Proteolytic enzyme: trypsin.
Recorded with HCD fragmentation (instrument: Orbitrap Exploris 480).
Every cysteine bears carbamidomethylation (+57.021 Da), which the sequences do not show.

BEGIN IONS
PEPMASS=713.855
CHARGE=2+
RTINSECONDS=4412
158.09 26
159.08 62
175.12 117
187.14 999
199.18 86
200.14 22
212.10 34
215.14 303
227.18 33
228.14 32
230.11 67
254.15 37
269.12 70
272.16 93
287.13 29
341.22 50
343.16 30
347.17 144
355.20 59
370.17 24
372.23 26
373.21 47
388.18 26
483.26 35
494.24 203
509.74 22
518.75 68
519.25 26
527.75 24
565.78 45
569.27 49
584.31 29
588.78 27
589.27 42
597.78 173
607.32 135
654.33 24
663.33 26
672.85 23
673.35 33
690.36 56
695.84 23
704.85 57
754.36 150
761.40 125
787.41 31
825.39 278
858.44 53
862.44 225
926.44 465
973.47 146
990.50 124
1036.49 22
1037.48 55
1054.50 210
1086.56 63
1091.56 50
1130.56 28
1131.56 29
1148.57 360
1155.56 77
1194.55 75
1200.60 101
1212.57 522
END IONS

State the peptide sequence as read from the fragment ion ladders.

The precursor appears at m/z 713.855 with charge 2+; its neutral mass is 1425.695 Da.

y fragments, read from the C-terminus, starting with one water and one proton (19.018):
y1 175.12: +156.10 = R
y3 347.17: +172.05 = a gap, perhaps D + G
y4 494.24: +147.07 = F
y5 607.32: +113.08 = L/I
y6 754.36: +147.04 = M(+15.99)
y7 825.39: +71.03 = A
y8 926.44: +101.05 = T
y9 1054.50: +128.06 = Q
y10 1155.56: +101.06 = T
y11 1212.57: +57.01 = G
Final y -> MH+: 214.13 = a gap, perhaps L/I + T

Reading the b ions from the N-terminus, with a proton (1.007) as the start:
b2 215.14: +214.13 = a gap, perhaps L/I + T
b3 272.16: +57.02 = G
b4 373.21: +101.05 = T
b? 673.35: +300.14 = a gap, perhaps H + Y, or N + W

That gives [gap 214.13]GTQTAM(ox)LF[gap 172.05]R; these steps do not settle the rest. L is written for L/I.

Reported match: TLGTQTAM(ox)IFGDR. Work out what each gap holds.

214.13 Da is TL, whose residues add up to 214.132.
172.05 Da is GD, whose residues add up to 172.048.
Total: 1425.692 Da calculated, 1425.695 Da from the precursor.

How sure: confident
Marked peaks: a2 187.14, y11 1212.57, y8 926.44, y11-CH4SO 1148.57, b2 215.14, y7 825.39, y8-CH4SO 862.44, y9 1054.50, y4 494.24, y11-H2O++ 597.78, y6 754.36, y3 347.17, y5 607.32, y7-CH4SO 761.40, y9-CH4SO 990.50, y1 175.12, b3 272.16, y10 1155.56, y11-H2O 1194.55, GTQ-H2O internal 269.12, y9-H2O++ 518.75, TQ internal 230.11, GT internal 159.08, b4-H2O 355.20, precursor-H2O++ 704.85, y6-CH4SO 690.36, y9-NH3 1037.48, y10-CH4SO 1091.56, y10-H2O++ 569.27, b4 373.21, b3-H2O 254.15, b5-H2O 483.26, TQ-H2O internal 212.10, b7 673.35, GTQ internal 287.13, b6-H2O 584.31, GTQT internal 388.18, y12++ 663.33, y1-NH3 158.09, y9-NH3++ 519.25, y12-H2O++ 654.33, y9++ 527.75, y9-H2O 1036.49